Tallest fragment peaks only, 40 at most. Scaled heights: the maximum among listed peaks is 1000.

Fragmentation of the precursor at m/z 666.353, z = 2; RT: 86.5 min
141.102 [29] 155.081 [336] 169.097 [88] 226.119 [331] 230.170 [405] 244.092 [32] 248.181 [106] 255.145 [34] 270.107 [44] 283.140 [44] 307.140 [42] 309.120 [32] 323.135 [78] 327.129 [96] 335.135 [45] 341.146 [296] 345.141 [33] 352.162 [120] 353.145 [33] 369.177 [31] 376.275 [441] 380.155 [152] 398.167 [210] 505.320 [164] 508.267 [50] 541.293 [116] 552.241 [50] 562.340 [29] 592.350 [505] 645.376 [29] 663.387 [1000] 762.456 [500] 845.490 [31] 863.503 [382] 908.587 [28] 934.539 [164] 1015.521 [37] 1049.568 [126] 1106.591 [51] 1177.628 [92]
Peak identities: y1 +K[TMT6plex] = 376.275, y2 +E = 505.320, y3 +S = 592.350, y4 +A = 663.387, y5 +V = 762.456, y6 +T = 863.503, y7 +A = 934.539, y8 +D = 1049.568, y9 +G = 1106.591, y10 +A = 1177.628, b2 +GP = 155.081, b3 +A = 226.119, b4 +G = 283.140, b5 +D = 398.167, y4-H2O = 645.376, y6-H2O = 845.490, b5-H2O = 380.155, b7-H2O = 552.241, a4 = 255.145, int(PA-CO) = 141.102, int(PA) = 169.097, int(AGD) = 244.092, int(PAGD) = 341.146, int(GDAT) = 345.141, cleaved tag = 230.170
Interpretation: GPAGDATVASEK[TMT6plex]
Confidence: 0.99
Molecular formula: C53[13C]4H95N14[15N]O21
Intensity explained: 86%
Bonds covered: 10 of 11
Protein's organism: Homo sapiens
Residues whose order the peaks leave open: G1-P2

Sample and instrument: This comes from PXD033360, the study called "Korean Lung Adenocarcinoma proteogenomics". Organism: Homo sapiens. Sample details: material: lung tissue; clinical group: never-smoker lung adenocarcinoma without EGFR or ALK alteration; extract: tryptic peptides, high-pH reversed-phase fraction, global proteome; fraction: 24. Protease for the digest: trypsin. The peptide ions were fragmented by HCD; the mass spectrometer was Q Exactive.